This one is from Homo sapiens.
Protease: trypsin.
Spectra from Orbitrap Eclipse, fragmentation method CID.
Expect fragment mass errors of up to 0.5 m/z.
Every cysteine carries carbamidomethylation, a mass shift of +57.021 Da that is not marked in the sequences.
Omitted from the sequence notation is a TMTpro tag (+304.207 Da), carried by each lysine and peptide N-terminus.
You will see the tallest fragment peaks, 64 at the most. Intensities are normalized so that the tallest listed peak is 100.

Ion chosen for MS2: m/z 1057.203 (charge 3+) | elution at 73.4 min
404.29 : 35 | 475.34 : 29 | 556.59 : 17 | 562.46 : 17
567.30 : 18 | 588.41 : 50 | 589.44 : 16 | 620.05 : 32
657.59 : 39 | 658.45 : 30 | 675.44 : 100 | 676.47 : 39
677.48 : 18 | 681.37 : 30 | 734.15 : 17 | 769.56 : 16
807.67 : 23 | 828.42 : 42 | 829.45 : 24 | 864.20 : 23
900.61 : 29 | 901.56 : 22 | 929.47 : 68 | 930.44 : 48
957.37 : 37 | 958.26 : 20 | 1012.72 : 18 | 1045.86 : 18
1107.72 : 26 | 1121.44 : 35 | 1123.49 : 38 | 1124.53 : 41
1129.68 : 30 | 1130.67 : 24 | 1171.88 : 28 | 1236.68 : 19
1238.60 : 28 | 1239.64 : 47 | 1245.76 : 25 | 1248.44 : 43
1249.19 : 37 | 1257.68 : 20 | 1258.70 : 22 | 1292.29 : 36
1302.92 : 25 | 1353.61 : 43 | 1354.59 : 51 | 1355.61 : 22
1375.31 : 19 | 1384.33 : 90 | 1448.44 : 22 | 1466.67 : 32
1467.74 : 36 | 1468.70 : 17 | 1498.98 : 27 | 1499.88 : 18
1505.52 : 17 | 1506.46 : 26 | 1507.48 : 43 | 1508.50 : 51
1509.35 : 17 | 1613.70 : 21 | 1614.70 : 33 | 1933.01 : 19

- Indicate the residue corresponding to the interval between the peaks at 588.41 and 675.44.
  Between the peaks lies a gap of 87.03, matching serine (S), for which the residue mass is 87.03.

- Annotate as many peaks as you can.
  b1 or y3 404.29 | b2 475.34 | y9++ 562.46 | y4 567.30 | b3 588.41 | b3 13C 589.44 | b4 675.44 | b4 13C 676.47 | y5 681.37 | y12++ 734.15 | y13++ 807.67 | y6 828.42 | y6 13C 829.45 | y14++ 864.20 | b6 900.61 | y7 929.47 | y7 13C 930.44 | y16++ or b16-H2O++ 957.37 | b19++ 1121.44 | y9 1123.49 | b9 1129.68 | b9 13C 1130.67 | b20++ 1171.88 | y10 1238.60 | y22++ 1248.44 | b10 1257.68 | y11 1353.61 | y12 1466.67 | y12 13C 1467.74 | y13 1613.70

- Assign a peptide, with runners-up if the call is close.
  #1 VALSPQGTAQGELFLDDGHTFNYQTR (99%)